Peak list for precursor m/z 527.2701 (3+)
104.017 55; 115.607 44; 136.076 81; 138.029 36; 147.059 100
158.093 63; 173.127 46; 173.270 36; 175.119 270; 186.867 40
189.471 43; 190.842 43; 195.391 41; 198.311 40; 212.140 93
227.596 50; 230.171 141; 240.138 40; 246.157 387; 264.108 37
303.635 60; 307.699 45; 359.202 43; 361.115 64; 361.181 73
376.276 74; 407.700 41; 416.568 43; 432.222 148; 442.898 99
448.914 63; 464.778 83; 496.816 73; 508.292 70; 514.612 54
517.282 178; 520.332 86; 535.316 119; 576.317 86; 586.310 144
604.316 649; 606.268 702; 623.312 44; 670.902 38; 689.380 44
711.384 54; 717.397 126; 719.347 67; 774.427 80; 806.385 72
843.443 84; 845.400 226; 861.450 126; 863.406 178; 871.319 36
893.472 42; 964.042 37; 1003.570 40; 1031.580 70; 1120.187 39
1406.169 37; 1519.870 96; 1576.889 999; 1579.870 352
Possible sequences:
* [TMT6plex]-TS[Formyl]ASIGSLC[Propionamide]ADAR	weak, 60%
* [TMT6plex]-T[Formyl]SASIGSLC[Propionamide]ADAR	very weak, 30%
Positional isomers that this scan does not fully resolve.
Protein match: Myelin proteolipid protein (Plp1, P60202)
Species: Mus musculus
Measured neutral mass: 1578.788 Da
Matched peaks, taking the likeliest candidate: y1-NH3+ = 158.093, y1+ = 175.119, cleaved tag = 230.171, y2+ = 246.157, y5++ = 303.635, int C[Propionamide]AD = 361.115, y3+ = 361.181, y4+ = 432.222, b3+ = 517.282, a4+ = 576.317, b4-H2O+ = 586.310, b4+ = 604.316, y5+ = 606.268, b5+ = 717.397, y6+ = 719.347, b6+ = 774.427, y7+ = 806.385, b7-H2O+ = 843.443, y8-H2O+ = 845.400, b7+ = 861.450, y8+ = 863.406

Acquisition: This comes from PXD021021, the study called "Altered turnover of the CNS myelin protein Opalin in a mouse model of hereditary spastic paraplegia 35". Sampled organism(s): Mus musculus. Conditions of this sample: material: brain myelin; mixed conditions: wild type and FA2H knockout at 6, 13 and 17 months. Protease for the digest: trypsin. Instrument: LTQ Orbitrap Velos. Multiply charged fragments may be listed at their singly charged m/z, since the data were charge-deconvoluted.